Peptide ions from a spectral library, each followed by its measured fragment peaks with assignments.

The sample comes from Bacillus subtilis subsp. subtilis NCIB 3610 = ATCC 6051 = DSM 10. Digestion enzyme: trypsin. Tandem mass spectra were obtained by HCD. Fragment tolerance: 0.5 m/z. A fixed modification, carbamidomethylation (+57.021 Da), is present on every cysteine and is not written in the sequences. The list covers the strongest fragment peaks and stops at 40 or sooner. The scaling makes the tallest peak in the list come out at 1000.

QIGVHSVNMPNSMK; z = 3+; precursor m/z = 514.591
212.1  94
214.2  240 = a2
225.1  150 = b2-NH3
245.2  135
259.3  279
278.2  88 = y2
281.1  91 = b3-H2O
288.9  288 = y5 2+
293.9  307
299.1  186 = b3
302.8  322
338.8  94
343.4  108
352.1  100 = b7-H2O 2+
353.1  101
365.2  157 = y3
380.2  177 = b4-H2O
381.3  99
409.4  323 = b8-H2O 2+ or y11-H2O 3+
452.2  112
474.9  112 = b9-H2O 2+
479.1  121 = y4
502.8  247
508.7  355 = prec-H2O 3+
518.2  141 = b5-NH3
564.1  112
572.9  175 = y10 2+
576.2  1000 = y5
577.2  303 = y5 M+1
605.2  133 = b6-NH3
642.1  92
651.0  174 = y12 2+
686.2  96
704.3  109 = b7-NH3
707.3  198 = y6
818.4  465
819.4  148
821.2  257 = y7
844.4  95
1007.4  142 = y9
Estimated probability: 99%

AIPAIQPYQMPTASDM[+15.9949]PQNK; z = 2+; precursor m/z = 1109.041
226.2  106
242.2  115
254.1  165 = a3
261.1  202 = y2
282.2  784 = b3
283.2  167
299.2  227
313.2  115
353.2  406 = b4
382.3  150
389.2  328 = y3
390.1  126
410.2  1000
411.2  291
438.2  96 = a5
466.2  179 = b5
469.2  104 = y4-NH3
481.2  245
482.1  84
486.3  369 = y4
487.2  188
500.1  165
520.1  94
521.2  87
569.2  152
594.2  82 = b6
631.3  92
633.1  251
634.2  98
771.5  151
812.8  94 = y14 2+
835.2  90 = y7
836.1  140
1017.5  231
1040.3  187
1041.5  306
1104.4  282 = y10
1105.5  300
1171.6  127
1172.6  87
Estimated probability: 98%

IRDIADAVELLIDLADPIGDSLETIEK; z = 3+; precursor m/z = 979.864
201.1  150
227.2  133
229.2  266
258.1  192 = y2-H2O
276.1  165 = y2
300.2  191
342.2  426
383.2  192
415.2  139
427.8  272 = b8 2+
455.3  158
490.2  282 = y4
492.5  806 = b9 2+
526.3  145
528.1  147
549.1  1000 = b10 2+
569.3  150 = b5
601.6  656
605.2  296 = b11 2+
606.1  362
619.3  173 = y5
641.2  186
684.3  358 = b6
685.3  138 = b6 M+1
698.2  151
719.2  141 = b13 2+
720.0  199
755.1  372
819.3  221 = y7
820.6  155
854.4  414 = b8
855.5  174 = b8 M+1
983.4  991 = b9
984.5  530 = b9 M+1
985.8  141
991.4  554 = y9
992.4  373 = y9 M+1
1096.6  811 = b10
1097.7  750
1104.5  150 = y10
Estimated probability: 99%